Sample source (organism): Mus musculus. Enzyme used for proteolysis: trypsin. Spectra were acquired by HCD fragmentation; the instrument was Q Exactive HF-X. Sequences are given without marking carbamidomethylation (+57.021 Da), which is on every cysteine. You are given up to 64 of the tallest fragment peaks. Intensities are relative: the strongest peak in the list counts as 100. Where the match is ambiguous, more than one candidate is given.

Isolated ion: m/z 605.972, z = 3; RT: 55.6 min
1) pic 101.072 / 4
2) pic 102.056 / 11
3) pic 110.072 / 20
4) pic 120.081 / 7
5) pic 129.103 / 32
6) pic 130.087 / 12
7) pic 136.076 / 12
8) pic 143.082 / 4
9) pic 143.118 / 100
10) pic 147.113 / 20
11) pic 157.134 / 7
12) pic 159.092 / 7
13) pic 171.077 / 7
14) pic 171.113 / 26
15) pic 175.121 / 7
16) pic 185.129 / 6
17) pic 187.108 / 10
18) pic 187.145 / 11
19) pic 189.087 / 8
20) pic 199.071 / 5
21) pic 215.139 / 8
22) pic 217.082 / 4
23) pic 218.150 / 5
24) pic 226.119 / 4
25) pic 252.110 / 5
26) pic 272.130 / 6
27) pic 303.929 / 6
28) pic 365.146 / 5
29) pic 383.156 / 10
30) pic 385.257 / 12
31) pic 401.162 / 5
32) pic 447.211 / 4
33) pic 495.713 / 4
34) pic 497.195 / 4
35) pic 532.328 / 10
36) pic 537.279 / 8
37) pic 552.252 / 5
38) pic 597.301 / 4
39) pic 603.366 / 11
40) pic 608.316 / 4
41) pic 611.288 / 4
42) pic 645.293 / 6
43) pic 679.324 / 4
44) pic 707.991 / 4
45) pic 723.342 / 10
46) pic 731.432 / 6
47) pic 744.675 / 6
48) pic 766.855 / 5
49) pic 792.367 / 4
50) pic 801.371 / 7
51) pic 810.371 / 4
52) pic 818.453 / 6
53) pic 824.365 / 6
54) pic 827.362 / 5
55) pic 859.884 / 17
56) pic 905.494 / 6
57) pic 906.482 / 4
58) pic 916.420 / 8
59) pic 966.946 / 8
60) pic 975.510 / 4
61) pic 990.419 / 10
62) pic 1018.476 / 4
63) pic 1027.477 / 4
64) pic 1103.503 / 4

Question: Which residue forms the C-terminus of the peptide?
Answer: R, arginine.

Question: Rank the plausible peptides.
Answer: RDPPAADSTSSQAFPLR
Estimated confidence: 0.99

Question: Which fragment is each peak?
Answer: [(175.121, "y1"), (385.257, "y3"), (532.328, "y4"), (603.366, "y5"), (731.432, "y6"), (818.453, "y7"), (905.494, "y8"), (272.130, "b2"), (537.279, "b5"), (608.316, "b6"), (723.342, "b7"), (810.371, "b8"), (792.367, "b8-H2O"), (447.211, "b9-H2O(2+)"), (101.072, "imm. Q"), (120.081, "imm. F")]

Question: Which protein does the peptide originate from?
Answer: Gag protein (Q6YIY0), residues 200 to 216.